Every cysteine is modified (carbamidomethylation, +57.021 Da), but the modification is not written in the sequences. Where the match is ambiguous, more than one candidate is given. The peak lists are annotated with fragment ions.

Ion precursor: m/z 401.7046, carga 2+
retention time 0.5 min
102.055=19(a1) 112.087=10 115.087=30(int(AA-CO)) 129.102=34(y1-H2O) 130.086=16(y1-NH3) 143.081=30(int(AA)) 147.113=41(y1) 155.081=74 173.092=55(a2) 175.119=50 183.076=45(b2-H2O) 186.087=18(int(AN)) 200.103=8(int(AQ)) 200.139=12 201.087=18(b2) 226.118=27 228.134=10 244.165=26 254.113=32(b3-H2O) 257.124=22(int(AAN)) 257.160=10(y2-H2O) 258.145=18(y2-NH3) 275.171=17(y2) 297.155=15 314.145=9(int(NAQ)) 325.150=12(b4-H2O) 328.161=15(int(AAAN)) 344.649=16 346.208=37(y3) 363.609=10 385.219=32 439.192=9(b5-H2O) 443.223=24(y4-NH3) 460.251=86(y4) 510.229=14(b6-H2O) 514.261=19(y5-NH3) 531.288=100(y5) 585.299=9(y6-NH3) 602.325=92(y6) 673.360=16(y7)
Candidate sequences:
  EAAANAQK | 0.99
Modified residues: none
Chemical formula: C32H55N11O13
Error: -4.3 ppm
Matched intensity: 75%
Source protein: Cysteine-rich secretory protein 3 (CRISP3, P54108)
Location: 68-75
Precursor neutral mass: 801.395 Da
Residues the ladder does not order: none

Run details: The sample material stems from Homo sapiens. Conditions of this sample: material: blood plasma; clinical group: obesity; extract: undepleted plasma digest. Enzyme used for proteolysis: trypsin. Fragmentation = HCD.